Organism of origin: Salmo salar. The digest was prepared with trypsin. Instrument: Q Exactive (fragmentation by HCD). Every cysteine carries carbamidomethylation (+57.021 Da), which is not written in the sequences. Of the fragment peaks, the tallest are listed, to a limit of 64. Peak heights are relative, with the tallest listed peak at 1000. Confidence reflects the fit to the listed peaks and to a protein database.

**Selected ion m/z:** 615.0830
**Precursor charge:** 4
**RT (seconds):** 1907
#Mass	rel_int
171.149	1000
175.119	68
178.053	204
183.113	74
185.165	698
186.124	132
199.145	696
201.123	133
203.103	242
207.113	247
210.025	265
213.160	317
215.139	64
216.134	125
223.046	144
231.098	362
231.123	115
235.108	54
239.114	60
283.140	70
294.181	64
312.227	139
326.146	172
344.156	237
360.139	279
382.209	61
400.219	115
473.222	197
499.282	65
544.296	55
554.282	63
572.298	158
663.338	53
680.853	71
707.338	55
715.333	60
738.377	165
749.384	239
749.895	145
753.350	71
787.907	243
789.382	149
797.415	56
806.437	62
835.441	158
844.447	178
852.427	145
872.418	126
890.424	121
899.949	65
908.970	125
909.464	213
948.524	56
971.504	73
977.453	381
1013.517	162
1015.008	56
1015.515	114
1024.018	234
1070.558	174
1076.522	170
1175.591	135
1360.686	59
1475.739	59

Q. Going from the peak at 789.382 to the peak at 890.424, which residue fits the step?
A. For a gap of 101.042, the match is threonine (T), with residue mass 101.048.

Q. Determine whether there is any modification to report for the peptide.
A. No, none to report.

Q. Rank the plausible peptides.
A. VVIVTEELVDGKVVSTSETKHTS - 99%

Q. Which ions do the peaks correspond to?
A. 171.149 a2, 183.113 int. VT-H2O, 185.165 int. VI-CO, 186.124 int. GK, 199.145 b2, 201.123 int. VT, 203.103 int. TE-CO, 213.160 int. VI, 231.098 int. TE, 239.114 int. HT, 312.227 b3, 326.146 y3-H2O, 344.156 y3, 360.139 int. TEE, 400.219 int. VDGK, 473.222 int. TEEL, 680.853 y13(2+), 738.377 y14(2+), 787.907 y15(2+), 789.382 y7, 835.441 y16-H2O(2+), 844.447 y16(2+), 872.418 y8-H2O, 890.424 y8, 908.970 y17(2+), 909.464 y17(2+) 13C, 977.453 y9, 1015.008 y19-H2O(2+), 1015.515 y19-H2O(2+) 13C, 1024.018 y19(2+), 1076.522 y10, 1175.591 y11, 1475.739 y14

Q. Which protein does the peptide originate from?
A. Keratin, type I cytoskeletal 13 (LOC106564961, A0A1S3L7Q7), residues 473 to 495.

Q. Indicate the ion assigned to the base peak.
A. m/z: 171.149 | Ion: a2 | Description: the first 2 residues (VV), charge 1+, minus CO

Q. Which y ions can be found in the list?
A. y3, y7, y8, y9, y10, y11, y13, y14, y15, y16, y17 and y19.